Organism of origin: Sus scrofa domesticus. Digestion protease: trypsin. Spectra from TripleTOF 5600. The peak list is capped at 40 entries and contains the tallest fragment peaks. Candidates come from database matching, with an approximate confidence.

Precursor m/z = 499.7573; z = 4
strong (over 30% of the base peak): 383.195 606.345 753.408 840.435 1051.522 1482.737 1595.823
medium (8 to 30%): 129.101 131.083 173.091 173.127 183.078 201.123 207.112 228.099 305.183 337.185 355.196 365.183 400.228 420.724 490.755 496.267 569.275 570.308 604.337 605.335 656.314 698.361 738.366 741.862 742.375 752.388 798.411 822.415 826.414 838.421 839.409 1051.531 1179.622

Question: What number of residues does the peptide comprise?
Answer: Length: 18 residues.

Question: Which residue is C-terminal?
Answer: Arginine, R.

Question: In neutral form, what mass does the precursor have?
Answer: Evaluating 4 × (m/z − 1.00728) gives 1995.000 Da.

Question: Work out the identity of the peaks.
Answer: a2+ at 173.091 | int. SL-CO at 173.127 | b2-H2O+ at 183.078 | int. SL at 201.123 | int. EKP at 355.196 | b4-H2O+ at 383.195 | b5-H2O+ at 496.267 | y4+ at 569.275 | y15+++ at 570.308 | y5+ at 656.314 | y12++ at 698.361 | y13++ at 741.862 | y14++ at 798.411 | y7+ at 826.414 | b16-NH3++ at 838.421 | y9+ at 1051.531 | y10+ at 1179.622 | y13+ at 1482.737 | y14+ at 1595.823

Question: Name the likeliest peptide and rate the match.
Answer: EASLLSSEKPQGLSHQER
Probability: 0.99

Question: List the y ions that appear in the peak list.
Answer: y4, y5, y7, y9, y10, y12, y13, y14 and y15.

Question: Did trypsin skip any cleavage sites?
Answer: No.